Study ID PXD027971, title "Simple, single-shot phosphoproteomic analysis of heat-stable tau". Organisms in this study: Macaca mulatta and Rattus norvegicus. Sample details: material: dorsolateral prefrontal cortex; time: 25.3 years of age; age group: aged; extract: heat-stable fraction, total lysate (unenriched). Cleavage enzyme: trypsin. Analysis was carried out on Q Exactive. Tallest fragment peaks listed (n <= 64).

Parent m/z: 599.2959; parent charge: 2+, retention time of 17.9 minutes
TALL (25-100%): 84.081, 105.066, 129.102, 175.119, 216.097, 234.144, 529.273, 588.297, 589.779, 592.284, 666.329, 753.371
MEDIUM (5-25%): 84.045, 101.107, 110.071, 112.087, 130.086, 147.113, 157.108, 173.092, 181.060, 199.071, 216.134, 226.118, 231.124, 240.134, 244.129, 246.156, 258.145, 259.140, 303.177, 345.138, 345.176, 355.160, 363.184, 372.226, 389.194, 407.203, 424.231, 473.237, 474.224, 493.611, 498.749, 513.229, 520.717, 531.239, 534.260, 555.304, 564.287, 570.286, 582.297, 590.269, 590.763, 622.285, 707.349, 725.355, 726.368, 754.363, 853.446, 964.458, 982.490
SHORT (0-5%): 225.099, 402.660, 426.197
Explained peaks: {"y1+ +K": 147.113, "y2+ +S": 234.144, "y3+ +E": 363.184, "y5+ +PQ": 588.297, "y6+ +H": 725.355, "y7+ +K": 853.446, "y8+ +E": 982.490, "b2+ +SQ": 216.097, "b3+ +E": 345.138, "b4+ +K": 473.237, "b6+ +HP": 707.349, "b8+ +QE": 964.458, "y1-H2O+": 129.102, "y1-NH3+": 130.086, "y2-H2O+": 216.134, "y3-H2O+": 345.176, "y4-NH3+": 474.224, "y5-H2O+": 570.286, "b2-NH3+": 199.071, "b5-H2O+": 592.284, "internal-PQE": 355.160, "imm E-H2O": 84.045, "imm K-NH3": 84.081, "imm K": 101.107, "imm H": 110.071}
Call: SQEKHPQESK 99%
Mods: none
Backbone bonds with an ion: 8 of 9
Observed mass: 1196.577 Da